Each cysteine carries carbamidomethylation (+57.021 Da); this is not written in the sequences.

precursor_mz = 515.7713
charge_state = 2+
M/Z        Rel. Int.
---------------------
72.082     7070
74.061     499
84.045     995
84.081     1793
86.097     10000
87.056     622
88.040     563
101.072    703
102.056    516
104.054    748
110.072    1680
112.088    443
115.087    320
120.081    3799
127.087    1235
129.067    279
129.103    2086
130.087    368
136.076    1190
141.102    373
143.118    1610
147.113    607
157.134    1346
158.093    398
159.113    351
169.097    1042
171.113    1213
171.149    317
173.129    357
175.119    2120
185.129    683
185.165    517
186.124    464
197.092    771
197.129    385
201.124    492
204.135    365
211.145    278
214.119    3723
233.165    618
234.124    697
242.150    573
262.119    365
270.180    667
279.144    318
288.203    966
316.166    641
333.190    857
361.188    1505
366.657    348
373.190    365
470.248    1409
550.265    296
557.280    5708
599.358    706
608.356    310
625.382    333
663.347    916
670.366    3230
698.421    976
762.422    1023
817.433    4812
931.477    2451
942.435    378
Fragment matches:
y1	175.12
y3	333.19
y4	470.25
y5	557.28
y5++	279.14
y6	670.37
y7	817.43
y8	931.48
b2	214.12
b3	361.19
y1-NH3	158.09
y3-NH3	316.17
b2-NH3	197.09
a2	186.12
int. IS-CO	173.13
int. IS	201.12
int. NF-CO	234.12
int. NF	262.12
Imm-V	72.08
Imm-T	74.06
Imm-L/I	86.10
Imm-N	87.06
Imm-H	110.07
Imm-R-NH3	112.09
Imm-F	120.08
Possible identities:
  VNFISHGTR (confidence 90%)
Modified residues: none; Theoretical neutral mass: 1029.5356 Da; Mass error: -7.3 ppm; Matched intensity: 66%; Bond coverage: 7 of 8; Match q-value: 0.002; Precursor neutral mass: 1029.528 Da; Peptide ends: one end was not made by the enzyme; Residues whose order the peaks leave open: G7-T8

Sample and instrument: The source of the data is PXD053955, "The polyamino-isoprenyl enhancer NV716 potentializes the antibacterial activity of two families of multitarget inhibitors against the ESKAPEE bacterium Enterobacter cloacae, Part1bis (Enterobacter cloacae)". Species of origin: Enterobacter cloacae. Experimental condition: strain: ATCC 23355; material: cell lysate; extract: streptavidin enrichment of click-labelled proteins. Protease used: trypsin. Spectrometer: Q Exactive Plus. These are deconvoluted peaks, so an ion of higher charge, the precursor included, can appear at its 1+ m/z.